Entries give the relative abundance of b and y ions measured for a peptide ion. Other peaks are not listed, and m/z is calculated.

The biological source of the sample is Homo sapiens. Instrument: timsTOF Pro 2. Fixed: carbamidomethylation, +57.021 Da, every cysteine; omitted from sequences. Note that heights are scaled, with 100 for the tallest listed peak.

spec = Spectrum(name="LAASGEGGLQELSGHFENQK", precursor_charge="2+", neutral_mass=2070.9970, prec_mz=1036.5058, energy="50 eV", peak_mz=np.array([256.166, 389.214, 518.257, 665.325, 756.389, 802.384, 859.406, 884.447, 946.438, 1013.490, 1059.522, 1126.574, 1188.564, 1270.627, 1429.707, 1486.729, 1554.755]), i=np.array([10.8, 98.8, 79.5, 34.9, 78.3, 100.0, 81.9, 90.4, 95.2, 77.1, 41.0, 80.7, 78.3, 69.9, 26.5, 55.4, 51.8]), assignment=["b_3", "y_3", "y_4", "y_5", "b_9", "y_6", "y_7", "b_10", "y_8", "b_11", "y_9", "b_12", "y_10", "b_14", "y_12", "y_13", "b_16"])

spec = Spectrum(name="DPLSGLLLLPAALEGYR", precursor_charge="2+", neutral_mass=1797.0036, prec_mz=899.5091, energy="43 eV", peak_mz=np.array([637.330, 696.393, 779.405, 809.477, 876.457, 922.561, 989.541, 1102.625]), i=np.array([12.7, 100.0, 12.7, 93.0, 90.1, 95.8, 18.3, 28.2]), assignment=["y_5", "b_7", "y_7", "b_8", "y_8", "b_9", "y_9", "y_10"])

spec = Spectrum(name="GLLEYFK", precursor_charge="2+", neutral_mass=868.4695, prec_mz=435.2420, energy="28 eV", peak_mz=np.array([294.181, 457.245, 576.303, 586.287, 699.371, 812.455]), i=np.array([49.1, 38.7, 18.3, 77.0, 100.0, 19.3]), assignment=["y_2", "y_3", "b_5", "y_4", "y_5", "y_6"])

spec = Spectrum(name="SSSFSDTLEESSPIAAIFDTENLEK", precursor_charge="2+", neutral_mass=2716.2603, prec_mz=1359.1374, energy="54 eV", peak_mz=np.array([389.239, 409.172, 496.204, 503.282, 611.231, 712.278, 733.373, 825.362, 848.400, 954.405, 995.468, 1083.448, 1108.552, 1170.480, 1179.589, 1250.626, 1257.512, 1460.763, 1547.795]), i=np.array([54.4, 72.3, 58.4, 76.2, 63.4, 41.6, 23.8, 85.2, 63.4, 62.4, 98.0, 27.7, 66.4, 100.0, 44.6, 64.4, 87.1, 9.9, 50.5]), assignment=["y_3", "b_4", "b_5", "y_4", "b_6", "b_7", "y_6", "b_8", "y_7", "b_9", "y_8", "b_10", "y_9", "b_11", "y_10", "y_11", "b_12", "y_13", "y_14"])

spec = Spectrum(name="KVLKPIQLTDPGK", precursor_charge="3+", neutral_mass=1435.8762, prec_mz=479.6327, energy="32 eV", peak_mz=np.array([204.134, 301.187, 341.255, 416.214, 469.350, 517.262, 548.822, 568.856, 630.346, 679.487, 758.404, 807.545, 871.488, 968.541, 1096.636]), i=np.array([50.2, 38.4, 42.0, 54.8, 40.6, 43.8, 53.0, 55.3, 100.0, 31.5, 28.3, 38.4, 18.7, 43.4, 9.1]), assignment=["y_2", "y_3", "b_3", "y_4", "b_4", "y_5", "y_10^2+", "b_10^2+", "y_6", "b_6", "y_7", "b_7", "y_8", "y_9", "y_10"])

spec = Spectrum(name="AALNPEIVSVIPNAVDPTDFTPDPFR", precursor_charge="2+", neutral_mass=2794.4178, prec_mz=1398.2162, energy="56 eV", peak_mz=np.array([631.320, 709.388, 808.456, 879.436, 994.557, 1107.641, 1406.659]), i=np.array([100.0, 39.8, 82.8, 24.7, 9.7, 97.9, 9.7]), assignment=["y_5", "b_7", "b_8", "y_7", "b_10", "b_11", "y_12"])

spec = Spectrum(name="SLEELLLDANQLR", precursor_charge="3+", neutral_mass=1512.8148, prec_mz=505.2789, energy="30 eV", peak_mz=np.array([288.203, 330.166, 459.209, 530.305, 572.293, 601.342, 685.377, 713.899, 716.369, 798.461, 829.453, 942.537]), i=np.array([86.3, 95.8, 49.5, 64.2, 84.2, 62.1, 74.8, 9.5, 100.0, 86.3, 28.4, 40.0]), assignment=["y_2", "b_3", "b_4", "y_4", "b_5", "y_5", "b_6", "y_12^2+", "y_6", "b_7", "y_7", "y_8"])

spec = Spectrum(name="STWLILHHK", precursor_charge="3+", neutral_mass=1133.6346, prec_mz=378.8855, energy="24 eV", peak_mz=np.array([284.172, 324.203, 380.745, 421.231, 473.785, 524.309, 534.315, 647.399, 760.483, 946.562]), i=np.array([60.5, 49.0, 74.8, 43.8, 31.9, 51.9, 67.6, 100.0, 62.8, 30.0]), assignment=["y_2", "y_5^2+", "y_6^2+", "y_3", "y_7^2+", "y_8^2+", "y_4", "y_5", "y_6", "y_7"])

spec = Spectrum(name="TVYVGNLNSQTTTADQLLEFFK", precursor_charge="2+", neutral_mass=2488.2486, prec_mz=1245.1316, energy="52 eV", peak_mz=np.array([294.181, 364.187, 463.255, 520.277, 570.292, 634.320, 683.376, 747.404, 796.460, 948.479, 1039.546, 1076.537, 1110.583, 1211.631, 1413.726, 1450.717, 1628.817]), i=np.array([27.5, 100.0, 80.6, 63.3, 45.9, 77.5, 50.0, 58.2, 34.7, 57.1, 57.1, 40.8, 57.1, 69.4, 38.8, 30.6, 60.2]), assignment=["y_2", "b_3", "b_4", "b_5", "y_4", "b_6", "y_5", "b_7", "y_6", "b_9", "y_8", "b_10", "y_9", "y_10", "y_12", "b_14", "y_14"])

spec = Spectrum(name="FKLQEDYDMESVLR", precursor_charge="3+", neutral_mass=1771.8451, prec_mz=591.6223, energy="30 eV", peak_mz=np.array([288.203, 387.271, 474.303, 506.742, 603.346, 646.356, 692.806, 693.798, 734.387, 761.383, 849.413, 1012.477, 1039.473, 1170.514]), i=np.array([29.6, 34.6, 100.0, 64.8, 88.3, 19.8, 46.3, 49.4, 43.2, 71.6, 38.3, 46.3, 22.2, 14.2]), assignment=["y_2", "y_3", "y_4", "y_8^2+", "y_5", "b_5", "y_11^2+", "b_11^2+", "y_6", "b_6", "y_7", "y_8", "b_8", "b_9"])